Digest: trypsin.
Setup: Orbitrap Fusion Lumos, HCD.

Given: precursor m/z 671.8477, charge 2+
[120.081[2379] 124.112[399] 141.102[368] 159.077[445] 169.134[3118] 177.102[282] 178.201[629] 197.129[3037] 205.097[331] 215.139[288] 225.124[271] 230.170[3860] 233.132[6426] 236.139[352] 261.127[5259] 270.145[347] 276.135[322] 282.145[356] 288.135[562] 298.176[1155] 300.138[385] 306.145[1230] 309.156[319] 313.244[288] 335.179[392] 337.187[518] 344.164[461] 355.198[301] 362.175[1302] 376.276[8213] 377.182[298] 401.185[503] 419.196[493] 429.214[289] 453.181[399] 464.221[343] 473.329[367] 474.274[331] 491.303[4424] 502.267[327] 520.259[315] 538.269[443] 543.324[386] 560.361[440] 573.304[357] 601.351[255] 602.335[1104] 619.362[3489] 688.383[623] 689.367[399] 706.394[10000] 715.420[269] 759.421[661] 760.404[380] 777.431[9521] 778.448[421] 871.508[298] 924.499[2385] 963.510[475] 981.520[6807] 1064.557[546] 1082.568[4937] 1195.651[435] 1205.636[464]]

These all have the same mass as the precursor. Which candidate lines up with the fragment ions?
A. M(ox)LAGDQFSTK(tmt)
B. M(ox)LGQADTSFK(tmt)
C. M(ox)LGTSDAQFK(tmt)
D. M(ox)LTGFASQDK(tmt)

Select D (M(ox)LTGFASQDK(tmt)).

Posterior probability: 99%
Assigned peaks:
  120.081 imm F
  159.077 internal-TG
  177.102 internal-GF-CO
  197.129 b2-CH4SO
  205.097 internal-GF
  215.139 internal-LT
  230.170 cleaved tag
  233.132 a2
  261.127 b2
  276.135 internal-GFA
  288.135 internal-TGF-H2O
  298.176 b3-CH4SO
  306.145 internal-TGF
  344.164 b3-H2O
  355.198 b4-CH4SO
  362.175 b3
  376.276 y1
  377.182 internal-TGFA
  401.185 b4-H2O
  419.196 b4
  474.274 y2-NH3
  491.303 y2
  502.267 b5-CH4SO
  573.304 b6-CH4SO
  601.351 y3-H2O
  602.335 y3-NH3
  619.362 y3
  688.383 y4-H2O
  689.367 y4-NH3
  706.394 y4
  759.421 y5-H2O
  760.404 y5-NH3
  777.431 y5
  924.499 y6
  963.510 y7-H2O
  981.520 y7
  1064.557 y8-H2O
  1082.568 y8
  1195.651 y9